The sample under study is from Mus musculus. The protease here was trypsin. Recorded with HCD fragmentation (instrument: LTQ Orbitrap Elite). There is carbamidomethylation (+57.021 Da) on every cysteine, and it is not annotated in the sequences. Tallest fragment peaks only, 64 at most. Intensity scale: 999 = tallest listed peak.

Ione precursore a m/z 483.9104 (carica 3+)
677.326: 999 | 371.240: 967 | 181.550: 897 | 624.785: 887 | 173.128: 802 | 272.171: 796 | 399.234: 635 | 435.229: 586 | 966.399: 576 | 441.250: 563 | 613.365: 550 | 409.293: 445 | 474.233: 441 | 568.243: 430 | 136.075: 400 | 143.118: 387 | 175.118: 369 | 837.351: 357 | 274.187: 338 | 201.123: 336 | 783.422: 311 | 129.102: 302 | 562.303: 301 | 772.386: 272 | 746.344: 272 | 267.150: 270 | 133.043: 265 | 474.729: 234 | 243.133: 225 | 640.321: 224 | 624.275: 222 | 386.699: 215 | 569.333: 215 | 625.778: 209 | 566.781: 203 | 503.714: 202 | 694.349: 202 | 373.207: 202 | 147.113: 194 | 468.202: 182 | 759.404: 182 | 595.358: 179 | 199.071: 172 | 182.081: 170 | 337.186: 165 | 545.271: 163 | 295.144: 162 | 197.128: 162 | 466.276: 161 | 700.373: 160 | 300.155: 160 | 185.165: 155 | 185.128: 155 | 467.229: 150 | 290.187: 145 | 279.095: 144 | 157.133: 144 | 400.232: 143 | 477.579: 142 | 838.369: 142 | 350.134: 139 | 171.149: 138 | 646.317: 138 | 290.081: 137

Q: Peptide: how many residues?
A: 11 residues.

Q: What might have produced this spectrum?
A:
* RIEYDCELVPR (prob. 99%)

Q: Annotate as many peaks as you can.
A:
175.12 y_1
272.17 y_2
371.24 y_3
613.37 y_5
399.23 b_3
562.30 b_4
677.33 b_5
837.35 b_6
966.40 b_7
595.36 y_5-H2O
545.27 b_4-NH3
133.04 C(cam) immonium
136.08 Y immonium

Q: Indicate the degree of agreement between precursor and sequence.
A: The m/z should be 483.9100 in theory, so the error is +0.8 ppm.

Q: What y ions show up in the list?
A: y1, y2, y3 and y5.

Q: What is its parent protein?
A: Protein RCC2 (Rcc2, Q8BK67), residues 298 to 308.

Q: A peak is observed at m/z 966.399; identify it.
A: The ion b_7 accounts for m/z 966.399: the first 7 residues (RIEYDCE), charge 1+.